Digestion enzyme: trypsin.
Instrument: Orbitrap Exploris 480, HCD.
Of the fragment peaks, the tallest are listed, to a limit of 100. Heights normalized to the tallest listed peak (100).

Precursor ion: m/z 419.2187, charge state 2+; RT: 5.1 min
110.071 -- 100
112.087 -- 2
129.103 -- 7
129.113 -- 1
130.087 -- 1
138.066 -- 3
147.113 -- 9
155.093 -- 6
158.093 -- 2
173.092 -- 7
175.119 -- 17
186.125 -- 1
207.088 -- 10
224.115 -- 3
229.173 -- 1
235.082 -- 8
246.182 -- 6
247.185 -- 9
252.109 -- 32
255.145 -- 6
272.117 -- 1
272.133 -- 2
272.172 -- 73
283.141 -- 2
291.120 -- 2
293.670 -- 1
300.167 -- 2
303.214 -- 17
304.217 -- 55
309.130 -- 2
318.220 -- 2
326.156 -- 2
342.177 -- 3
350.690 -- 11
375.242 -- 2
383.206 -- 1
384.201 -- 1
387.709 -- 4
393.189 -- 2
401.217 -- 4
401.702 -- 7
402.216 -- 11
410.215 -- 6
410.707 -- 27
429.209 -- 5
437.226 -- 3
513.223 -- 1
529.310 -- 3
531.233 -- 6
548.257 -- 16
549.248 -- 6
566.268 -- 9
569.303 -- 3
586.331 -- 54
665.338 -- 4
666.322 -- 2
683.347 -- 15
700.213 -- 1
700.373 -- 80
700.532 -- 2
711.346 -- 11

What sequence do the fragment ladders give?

Neutral precursor mass: 836.423 Da, from m/z 419.2187 at charge 2+.

y ladder, starting at 19.018 for water plus a proton, read from the C-terminus:
y1 175.119: +156.101 = R
y2 272.172: +97.053 = P
y3 401.217: +129.045 = E
y4 529.310: +128.093 = K
y5 586.331: +57.021 = G
y6 700.373: +114.042 = N
Delta (MH+ - last y): 137.06 = H

b series, reading in from the N-terminus, initial value a proton (1.007):
b2 252.109: +251.102 = possibly H + N
b3 309.130: +57.021 = G
b4 437.226: +128.096 = K
b5 566.268: +129.042 = E
Delta mass, final b ion to full peptide (MH+ minus water): 253.15 = possibly P + R

Matched to HNGKEPR, 836.425 Da calc.

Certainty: secure
Marked peaks:
175.12: y_1
272.17: y_2
401.22: y_3
529.31: y_4
586.33: y_5
293.67: y_5(2+)
700.37: y_6
350.69: y_6(2+)
252.11: b_2
309.13: b_3
437.23: b_4
566.27: b_5
158.09: y_1-NH3
255.15: y_2-NH3
383.21: y_3-H2O
569.30: y_5-NH3
683.35: y_6-NH3
342.18: y_6-NH3(2+)
235.08: b_2-NH3
291.12: b_3-H2O
548.26: b_5-H2O
224.12: a_2
410.22: parent-H2O(2+)
410.71: parent-NH3(2+)
186.13: int GK
300.17: int NGK
429.21: int NGKE
110.07: Imm-H
112.09: Imm-R-NH3
129.11: Imm-R